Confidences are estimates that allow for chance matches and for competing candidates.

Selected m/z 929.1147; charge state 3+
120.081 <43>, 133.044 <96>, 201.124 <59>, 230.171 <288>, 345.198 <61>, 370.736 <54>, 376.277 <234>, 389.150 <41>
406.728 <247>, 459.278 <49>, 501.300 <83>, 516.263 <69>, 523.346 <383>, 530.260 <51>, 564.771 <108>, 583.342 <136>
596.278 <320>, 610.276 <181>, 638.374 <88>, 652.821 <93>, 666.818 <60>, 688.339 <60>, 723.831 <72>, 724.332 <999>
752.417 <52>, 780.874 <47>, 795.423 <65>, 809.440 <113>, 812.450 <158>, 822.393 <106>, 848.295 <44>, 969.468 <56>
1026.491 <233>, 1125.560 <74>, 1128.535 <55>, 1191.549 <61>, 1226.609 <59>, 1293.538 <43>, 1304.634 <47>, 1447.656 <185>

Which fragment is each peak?
imm(F) at 120.081, imm(C(cam)) at 133.044, internal TV at 201.124, whole tag at 230.171, b1+ at 345.198, y1+ at 376.277, b5++ at 406.728, b2+ at 501.300, y2+ at 523.346, b7++ at 530.260, b3-NH3+ at 583.342, b8++ at 610.276, y3+ at 638.374, b9++ at 666.818, y4+ at 752.417, b5-NH3+ at 795.423, y5+ at 809.440, b5+ at 812.450, b12-NH3++ at 822.393, y6+ at 969.468, y7+ at 1026.491, y8+ at 1125.560, y9+ at 1226.609

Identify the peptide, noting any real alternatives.
[+229.1629]-DRVPDSC[+57.0215]C[+57.0215]INITVGC[+57.0215]GNDFK[+229.1629] [probable, 90%]

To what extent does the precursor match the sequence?
Referenced to the computed m/z of 929.1206, the error is -6.3 ppm.